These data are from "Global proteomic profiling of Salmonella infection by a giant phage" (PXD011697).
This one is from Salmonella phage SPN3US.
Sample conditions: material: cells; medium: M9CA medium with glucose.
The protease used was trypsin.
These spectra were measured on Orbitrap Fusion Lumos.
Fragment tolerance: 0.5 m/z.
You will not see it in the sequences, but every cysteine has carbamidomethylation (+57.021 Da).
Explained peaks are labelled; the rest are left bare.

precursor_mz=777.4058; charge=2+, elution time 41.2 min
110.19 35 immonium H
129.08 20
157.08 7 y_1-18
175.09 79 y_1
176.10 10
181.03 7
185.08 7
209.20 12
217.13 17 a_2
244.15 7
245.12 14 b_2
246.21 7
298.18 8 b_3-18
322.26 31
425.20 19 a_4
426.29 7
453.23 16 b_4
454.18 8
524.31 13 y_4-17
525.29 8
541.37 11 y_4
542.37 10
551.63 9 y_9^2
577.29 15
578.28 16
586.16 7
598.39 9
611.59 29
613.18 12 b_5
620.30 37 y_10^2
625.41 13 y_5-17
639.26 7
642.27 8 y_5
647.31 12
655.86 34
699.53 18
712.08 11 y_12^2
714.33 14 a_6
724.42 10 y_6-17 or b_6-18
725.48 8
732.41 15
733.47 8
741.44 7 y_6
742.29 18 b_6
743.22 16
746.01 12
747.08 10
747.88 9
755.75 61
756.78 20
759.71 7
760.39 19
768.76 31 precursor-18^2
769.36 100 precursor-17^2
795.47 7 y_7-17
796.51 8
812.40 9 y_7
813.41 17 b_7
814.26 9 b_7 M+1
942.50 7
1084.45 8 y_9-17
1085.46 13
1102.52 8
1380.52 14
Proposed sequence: MLAHCEAVTPIRR
How sure: 99%
Other possibilities: none
Chemical formula: C65H112N22O18S2
Intensity explained: 51%
Bonds covered: 10 of 12
Measured neutral mass: 1552.797 Da